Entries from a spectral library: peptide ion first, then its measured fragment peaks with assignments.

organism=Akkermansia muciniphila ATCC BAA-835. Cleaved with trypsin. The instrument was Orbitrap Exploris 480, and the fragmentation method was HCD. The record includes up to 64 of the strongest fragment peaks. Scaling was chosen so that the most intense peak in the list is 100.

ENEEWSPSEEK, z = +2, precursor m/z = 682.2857
102.055	20	a1
110.071	10	?
129.102	12	y1-H2O
130.066	5	?
147.113	8	y1
159.091	16	immonium W
169.133	8	?
181.060	4	?
197.129	6	?
199.071	5	?
209.056	7	?
216.097	4	a2
226.082	26	b2-H2O
227.063	4	b2-NH3
241.082	7	internal EE-H2O
244.093	19	b2
258.143	6	y2-H2O
259.092	10	internal EE
276.155	11	y2
310.103	6	?
327.129	7	?
338.098	20	?
355.124	25	b3-H2O
356.111	5	b3-NH3
373.133	14	b3
386.240	7	?
387.188	5	y3-H2O
401.168	4	internal SPSE
403.121	4	?
405.199	4	y3
421.133	7	?
439.146	5	?
443.177	8	internal PSEE
449.130	9	?
457.154	4	?
467.140	10	?
484.166	14	b4-H2O
485.152	5	b4-NH3
492.229	10	y4
502.171	5	?
530.207	5	?
571.272	8	y5-H2O
583.841	7	?
589.283	93	y5
631.868	7	?
632.370	47	?
658.306	8	y6-H2O
670.243	8	b5-H2O
672.892	4	?
673.383	6	?
676.314	100	y6
844.384	5	y7-H2O
845.360	3	y7-NH3
862.394	70	y7
877.504	3	?
878.505	4	?
940.518	4	?
973.419	9	y8-H2O
977.582	4	?
991.436	31	y8
1102.464	5	y9-H2O
1120.477	22	y9
1165.674	6	?
1166.678	16	?
Match confidence: 99%

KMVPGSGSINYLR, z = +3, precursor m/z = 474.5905
102.055	4	?
110.071	5	?
115.086	3	?
129.102	12	?
136.075	5	immonium Y
155.081	3	internal PG
173.128	7	?
175.119	18	y1
183.149	6	?
224.103	2	internal PGS-H2O
239.114	4	?
242.113	2	internal PGS
250.119	3	internal NY-CO
260.143	2	b2
266.131	3	?
271.176	3	y2-NH3
278.114	2	internal NY
288.203	10	y2
291.657	4	b6-H2O^2
299.134	3	internal PGSG
320.168	3	b7-H2O^2
341.202	6	b3-H2O
342.186	3	b3-NH3
350.182	3	?
359.211	24	b3
368.156	7	?
386.166	6	internal PGSGS
391.198	2	internal INY
403.231	3	?
406.228	3	?
451.267	29	y3
453.242	5	?
469.266	3	?
470.021	2	?
513.286	8	b5
514.276	3	?
523.274	4	y10-H2O^2
532.279	8	y10^2
548.283	14	y4-NH3
551.657	3	?
565.309	100	y4
576.277	13	?
582.307	5	b6-H2O
600.315	4	b6
603.309	3	?
613.295	2	?
639.324	4	b7-H2O
645.309	2	?
657.339	13	b7
661.366	3	y5-NH3
678.393	21	y5
689.364	2	?
708.354	3	?
716.377	3	a8
726.359	20	b8-H2O
744.371	28	b8
765.423	9	y6
822.447	7	y7
839.442	2	b9-H2O
850.448	3	?
857.454	2	b9
909.480	3	y8
948.493	2	y9-H2O
966.495	5	y9
Match confidence: 99%